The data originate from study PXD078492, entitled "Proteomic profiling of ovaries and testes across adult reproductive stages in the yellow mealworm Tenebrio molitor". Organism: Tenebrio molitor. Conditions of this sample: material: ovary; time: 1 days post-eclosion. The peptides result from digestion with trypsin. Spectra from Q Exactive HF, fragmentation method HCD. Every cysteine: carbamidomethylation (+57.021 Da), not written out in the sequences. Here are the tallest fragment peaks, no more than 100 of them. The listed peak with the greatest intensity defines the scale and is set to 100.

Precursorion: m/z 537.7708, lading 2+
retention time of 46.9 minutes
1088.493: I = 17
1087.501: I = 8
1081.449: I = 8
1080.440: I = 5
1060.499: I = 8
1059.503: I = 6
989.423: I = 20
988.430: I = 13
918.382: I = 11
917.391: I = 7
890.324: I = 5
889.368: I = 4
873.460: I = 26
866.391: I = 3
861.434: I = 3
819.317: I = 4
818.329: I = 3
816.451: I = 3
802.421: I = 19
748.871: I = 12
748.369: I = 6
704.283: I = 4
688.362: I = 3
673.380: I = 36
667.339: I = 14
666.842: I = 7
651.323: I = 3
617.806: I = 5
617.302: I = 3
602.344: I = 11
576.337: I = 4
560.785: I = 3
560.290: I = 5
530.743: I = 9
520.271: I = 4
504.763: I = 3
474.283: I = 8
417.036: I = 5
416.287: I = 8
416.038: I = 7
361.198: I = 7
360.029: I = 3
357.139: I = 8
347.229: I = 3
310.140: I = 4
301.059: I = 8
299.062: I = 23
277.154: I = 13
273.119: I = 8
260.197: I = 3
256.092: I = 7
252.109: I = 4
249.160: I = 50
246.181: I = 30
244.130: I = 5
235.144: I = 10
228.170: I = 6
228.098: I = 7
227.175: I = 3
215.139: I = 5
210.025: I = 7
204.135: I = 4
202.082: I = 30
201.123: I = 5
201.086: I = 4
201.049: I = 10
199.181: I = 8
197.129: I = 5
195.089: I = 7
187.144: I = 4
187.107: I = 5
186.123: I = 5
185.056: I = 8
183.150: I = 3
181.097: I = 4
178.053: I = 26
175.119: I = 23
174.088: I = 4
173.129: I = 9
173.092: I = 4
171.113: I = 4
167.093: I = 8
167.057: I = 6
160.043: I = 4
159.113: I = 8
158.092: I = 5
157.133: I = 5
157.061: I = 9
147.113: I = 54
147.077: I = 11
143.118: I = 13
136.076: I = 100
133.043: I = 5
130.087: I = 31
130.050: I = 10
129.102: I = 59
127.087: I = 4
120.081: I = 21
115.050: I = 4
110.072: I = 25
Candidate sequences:
- SNAEAQLWR, firm
Formula: C46H71N15O15 | Monoisotopic mass: 1073.5254 Da | Error: +1.5 ppm | Bonds covered: 7 of 8 | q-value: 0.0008 | Protein: Myosin heavy chain, muscle (GEV33_005107, A0A8J6HQ90) | Position in protein: 1766-1774 | Organism: Tenebrio molitor | Neutral mass: 1073.527 Da | Stretches of unproven order: S1-N2
Assignments:
ion	m/z
y(5)+	673.38
b(2)+	202.08
y(7)+	873.46
y(1)+	175.12
y(6)+	802.42
y(4)+	602.34
b(3)+	273.12
b(2)-NH3+	185.06
y(3)+	474.28
y(2)+	361.20
b(3)-NH3+	256.09
y(1)-NH3+	158.09
a(2)+	174.09